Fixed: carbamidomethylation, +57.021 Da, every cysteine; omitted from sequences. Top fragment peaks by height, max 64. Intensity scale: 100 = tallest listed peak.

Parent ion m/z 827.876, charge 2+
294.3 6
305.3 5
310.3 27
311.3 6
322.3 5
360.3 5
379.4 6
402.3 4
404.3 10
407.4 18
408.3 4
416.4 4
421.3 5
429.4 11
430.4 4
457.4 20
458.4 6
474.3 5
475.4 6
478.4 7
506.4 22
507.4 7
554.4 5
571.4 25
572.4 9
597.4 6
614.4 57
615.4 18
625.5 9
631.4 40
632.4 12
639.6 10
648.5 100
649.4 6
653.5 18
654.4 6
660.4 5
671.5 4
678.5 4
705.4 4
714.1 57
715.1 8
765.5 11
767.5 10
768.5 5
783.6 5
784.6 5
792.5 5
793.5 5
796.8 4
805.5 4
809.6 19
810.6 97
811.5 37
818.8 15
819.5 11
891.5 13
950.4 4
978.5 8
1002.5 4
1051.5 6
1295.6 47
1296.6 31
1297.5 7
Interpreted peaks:
  294.3 y2+
  950.4 y7+
  1051.5 y8+
  1295.6 y10+
  648.5 y10++
  714.1 y11++
  360.3 b3+
  457.4 b4+
  705.4 b6+
  554.4 y4-H2O+
  639.6 y10-H2O++
  429.4 a4+
  818.8 precursor-H2O++
  458.4 b4+ M+1
  1296.6 y10+ M+1
Candidates:
1) DIMPFTNYTYDFK: 0.99
PTMs: none; Molecular formula: C78H107N15O23S; Bond coverage: 6 of 12; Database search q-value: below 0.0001; Precursor neutral mass: 1653.737 Da

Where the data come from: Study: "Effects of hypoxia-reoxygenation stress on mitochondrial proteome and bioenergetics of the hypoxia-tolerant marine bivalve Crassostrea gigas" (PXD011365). The sample is from Magallana gigas. Sample details: material: gill mitochondria; extract: phosphoprotein-enriched mitochondrial proteins. The digestion used trypsin. Precursors were fragmented using CID. Fragment tolerance: 0.5 m/z.